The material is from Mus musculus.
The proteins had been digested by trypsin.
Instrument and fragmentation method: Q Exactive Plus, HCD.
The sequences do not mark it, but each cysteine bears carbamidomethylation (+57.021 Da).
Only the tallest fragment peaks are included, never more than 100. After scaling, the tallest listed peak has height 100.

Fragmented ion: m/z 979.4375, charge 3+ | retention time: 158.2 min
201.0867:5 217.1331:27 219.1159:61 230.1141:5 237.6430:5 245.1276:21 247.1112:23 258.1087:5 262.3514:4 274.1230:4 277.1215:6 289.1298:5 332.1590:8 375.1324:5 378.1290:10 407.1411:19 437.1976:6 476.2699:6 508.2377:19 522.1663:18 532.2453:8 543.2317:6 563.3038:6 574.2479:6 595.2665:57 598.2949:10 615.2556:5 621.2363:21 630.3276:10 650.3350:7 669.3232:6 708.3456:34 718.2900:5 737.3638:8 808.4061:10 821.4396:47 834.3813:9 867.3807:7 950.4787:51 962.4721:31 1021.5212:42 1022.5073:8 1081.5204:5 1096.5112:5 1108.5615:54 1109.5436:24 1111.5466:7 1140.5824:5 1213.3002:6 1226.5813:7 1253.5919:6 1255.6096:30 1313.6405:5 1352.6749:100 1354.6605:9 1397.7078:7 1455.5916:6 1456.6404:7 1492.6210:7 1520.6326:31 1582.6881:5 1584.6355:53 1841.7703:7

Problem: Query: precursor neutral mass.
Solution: Taking the proton mass 1.00728 off the m/z and then multiplying by 3 gives 2935.291 Da.

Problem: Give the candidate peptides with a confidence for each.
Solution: M[Oxidation]VCDVVSRM[Oxidation]EDTEPFSAELLSAMMR
Match confidence: 99%

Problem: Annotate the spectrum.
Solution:
mz,ion
1352.6749,y(12)
219.1159,a(2)
595.2665,y(5)
1108.5615,y(10)
1584.6355,b(13)
950.4787,y(8)
821.4396,y(7)
1021.5212,y(9)
708.3456,y(6)
1520.6326,b(13)-CH4SO
1255.6096,y(11)
217.1331,internal PF-CO
247.1112,b(2)
621.2363,b(5)
245.1276,internal PF
407.1411,b(3)
508.2377,y(4)
522.1663,b(4)
332.1590,internal PFS
1455.5916,b(12)
437.1976,y(3)
375.1324,internal VCD
289.1298,y(2)-NH3
201.0867,internal AE